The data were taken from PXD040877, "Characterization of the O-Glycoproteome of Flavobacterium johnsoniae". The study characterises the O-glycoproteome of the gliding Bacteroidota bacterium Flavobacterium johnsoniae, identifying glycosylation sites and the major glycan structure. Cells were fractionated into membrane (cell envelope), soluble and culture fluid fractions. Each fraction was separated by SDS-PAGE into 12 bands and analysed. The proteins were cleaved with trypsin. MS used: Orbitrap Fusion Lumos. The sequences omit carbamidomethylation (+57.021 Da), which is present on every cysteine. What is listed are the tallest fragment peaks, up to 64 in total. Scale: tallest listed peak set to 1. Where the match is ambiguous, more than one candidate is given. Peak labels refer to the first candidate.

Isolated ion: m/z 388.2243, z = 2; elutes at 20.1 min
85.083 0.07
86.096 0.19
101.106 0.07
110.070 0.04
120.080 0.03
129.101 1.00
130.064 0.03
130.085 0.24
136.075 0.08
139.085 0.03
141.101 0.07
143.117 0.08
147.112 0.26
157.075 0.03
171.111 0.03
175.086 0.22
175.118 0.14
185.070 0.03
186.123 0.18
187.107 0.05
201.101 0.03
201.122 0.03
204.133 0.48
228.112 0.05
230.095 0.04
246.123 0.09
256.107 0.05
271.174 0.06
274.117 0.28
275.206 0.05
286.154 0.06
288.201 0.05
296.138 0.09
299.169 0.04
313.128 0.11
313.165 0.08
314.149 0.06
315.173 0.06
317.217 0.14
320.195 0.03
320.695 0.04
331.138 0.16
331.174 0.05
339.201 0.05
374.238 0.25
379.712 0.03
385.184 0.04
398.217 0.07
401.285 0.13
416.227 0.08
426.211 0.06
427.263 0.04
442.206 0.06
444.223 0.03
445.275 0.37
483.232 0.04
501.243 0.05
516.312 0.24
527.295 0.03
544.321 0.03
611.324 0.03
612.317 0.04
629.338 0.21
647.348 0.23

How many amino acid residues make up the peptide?
The peptide is 7 residues long.

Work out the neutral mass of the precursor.
Result 774.434 Da; calc: (m/z − 1.00728) × 2.

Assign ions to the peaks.
* 147.11 = y1
* 204.13 = y2
* 317.22 = y3
* 374.24 = y4
* 445.28 = y5
* 647.35 = y6
* 331.17 = b2
* 629.34 = b6
* 315.17 = b6^2
* 129.10 = y1-H2O
* 130.09 = y1-NH3
* 186.12 = y2-H2O
* 187.11 = y2-NH3
* 313.17 = b2-H2O
* 314.15 = b2-NH3
* 385.18 = b3-NH3
* 442.21 = b4-NH3
* 611.32 = b6-H2O
* 612.32 = b6-NH3
* 101.11 = a1
* 379.71 = prec-NH3^2
* 143.12 = int. GL-CO
* 171.11 = int. GL
* 246.12 = int. W[Oxidation]A-CO
* 274.12 = int. W[Oxidation]A
* 299.17 = int. AGLG
* 331.14 = int. W[Oxidation]AG
* 444.22 = int. W[Oxidation]AGL
* 86.10 = immonium L/I

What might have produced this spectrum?
KW[Oxidation]AGLGK (prob. 90%)

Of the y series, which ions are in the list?
y1, y2, y3, y4, y5 and y6.

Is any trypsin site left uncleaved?
Cleavage did not occur after K1; the total is 1.

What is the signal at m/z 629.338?
Peak m/z 629.338 -> b6: the first 6 residues (KWAGLG), charge 1+.

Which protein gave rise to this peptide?
Scramblase family protein (Fjoh_5036, A5F9T2), residues 149 to 155.